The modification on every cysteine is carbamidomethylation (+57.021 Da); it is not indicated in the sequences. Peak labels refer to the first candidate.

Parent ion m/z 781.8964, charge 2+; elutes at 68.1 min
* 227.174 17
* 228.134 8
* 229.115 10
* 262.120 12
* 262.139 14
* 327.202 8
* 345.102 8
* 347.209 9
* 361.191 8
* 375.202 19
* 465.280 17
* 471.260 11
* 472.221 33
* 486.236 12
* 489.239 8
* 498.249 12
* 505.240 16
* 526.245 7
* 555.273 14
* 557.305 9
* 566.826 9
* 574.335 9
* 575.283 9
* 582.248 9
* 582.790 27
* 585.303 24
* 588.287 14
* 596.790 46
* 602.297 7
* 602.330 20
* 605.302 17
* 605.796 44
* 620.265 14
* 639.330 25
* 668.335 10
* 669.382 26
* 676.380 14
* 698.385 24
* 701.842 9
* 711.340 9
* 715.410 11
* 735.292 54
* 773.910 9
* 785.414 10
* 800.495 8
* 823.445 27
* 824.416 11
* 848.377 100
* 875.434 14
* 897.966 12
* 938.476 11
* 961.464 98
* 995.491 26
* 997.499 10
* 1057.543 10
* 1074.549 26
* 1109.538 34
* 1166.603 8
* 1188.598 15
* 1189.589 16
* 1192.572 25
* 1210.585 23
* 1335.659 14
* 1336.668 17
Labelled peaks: 227.17 -> int(LL), 228.13 -> b3, 262.12 -> int(FN), 262.14 -> y2, 347.21 -> a4, 375.20 -> b4, 472.22 -> b5-17, 489.24 -> b5, 505.24 -> y4, 574.34 -> a6, 585.30 -> b6-17, 602.33 -> b6, 620.27 -> y5, 668.34 -> y11^2, 698.39 -> b7-17, 715.41 -> b7, 735.29 -> y6, 848.38 -> y7, 961.46 -> y8, 1074.55 -> y9, 1188.60 -> y10, 1335.66 -> y11, 1336.67 -> y11+i
Peptide matches: {"GAVFNLLLDDGWDK": "confident, 99%"}
Explained intensity: 47%
Observed mass: 1561.778 Da

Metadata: Biological source: Arabidopsis thaliana. Sample details: extract: IgG bead affinity purification, in-gel tryptic digest. Cleaved with trypsin. The instrument used was maXis.